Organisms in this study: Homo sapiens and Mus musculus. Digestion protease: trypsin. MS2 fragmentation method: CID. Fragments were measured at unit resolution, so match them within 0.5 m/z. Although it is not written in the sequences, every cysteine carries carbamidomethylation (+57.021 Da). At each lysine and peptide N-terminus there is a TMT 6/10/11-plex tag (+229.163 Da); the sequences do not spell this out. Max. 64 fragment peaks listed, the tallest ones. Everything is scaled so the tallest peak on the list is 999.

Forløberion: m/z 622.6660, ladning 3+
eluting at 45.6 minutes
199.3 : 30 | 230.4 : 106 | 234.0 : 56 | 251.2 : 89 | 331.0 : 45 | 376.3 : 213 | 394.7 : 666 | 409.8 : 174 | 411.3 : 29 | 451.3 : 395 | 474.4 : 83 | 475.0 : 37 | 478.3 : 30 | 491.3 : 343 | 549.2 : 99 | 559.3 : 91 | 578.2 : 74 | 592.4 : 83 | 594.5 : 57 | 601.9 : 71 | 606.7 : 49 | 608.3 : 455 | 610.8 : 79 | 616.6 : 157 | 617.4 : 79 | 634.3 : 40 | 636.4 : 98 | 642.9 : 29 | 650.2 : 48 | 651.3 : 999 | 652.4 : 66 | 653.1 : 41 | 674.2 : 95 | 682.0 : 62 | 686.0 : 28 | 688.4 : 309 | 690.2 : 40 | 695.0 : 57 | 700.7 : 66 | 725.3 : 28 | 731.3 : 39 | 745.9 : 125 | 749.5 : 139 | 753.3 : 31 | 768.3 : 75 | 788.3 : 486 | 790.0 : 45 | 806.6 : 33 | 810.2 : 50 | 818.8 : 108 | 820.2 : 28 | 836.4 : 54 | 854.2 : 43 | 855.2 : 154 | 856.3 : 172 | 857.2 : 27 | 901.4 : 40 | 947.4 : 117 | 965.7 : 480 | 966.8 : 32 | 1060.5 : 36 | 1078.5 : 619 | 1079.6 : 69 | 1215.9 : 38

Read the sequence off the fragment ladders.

Given a precursor m/z of 622.6660 and a charge of 3+, the neutral mass equals 1864.976 Da.

y fragments, read from the C-terminus, starting with one water and one proton (19.018):
y1 376.3: +357.3 = K(+229.16)
y2 491.3: +115.0 = D
y3 651.3: +160.0 = C(+57.02)
y4 788.3: +137.0 = H
y5 901.4: +113.1 = L/I
Gap from the last y ion to MH+: 964.6 = an unresolved gap

b series, read from the N-terminus, starting from a proton (1.007):
b2 478.3: +477.3 = a gap that could be F + T, or M(+15.99) + T, after taking off the terminal +229.16
b3 549.2: +70.9 = A
b4 636.4: +87.2 = S
b5 749.5: +113.1 = L/I
b6 836.4: +86.9 = S
b7 965.7: +129.3 = E
b8 1078.5: +112.8 = L/I

These singly charged ions give only part of the sequence: [477.3 Da]ASLSELHCDK. L stands for leucine or isoleucine, which have the same mass.

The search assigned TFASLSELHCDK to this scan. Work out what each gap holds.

[TMT6plex]-TF accounts for the 477.3 gap (calc. 477.279).
Peptide mass: 1864.976 Da (calculated).

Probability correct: 99%
Peak assignments:
376.3 → y1
394.7 → y4^2
409.8 → b6-18^2
451.3 → y5^2
474.4 → b7-18^2 or y2-17
478.3 → b2
491.3 → y2
549.2 → b3
559.3 → y7^2
608.3 → b9^2
634.3 → y3-17
636.4 → b4
651.3 → y3
652.4 → y3 13C
688.4 → b10^2
695.0 → y10^2
745.9 → b11^2
749.5 → b5
788.3 → y4
836.4 → b6
901.4 → y5
947.4 → b7-18
965.7 → b7
966.8 → b7 13C
1078.5 → b8
1079.6 → b8 13C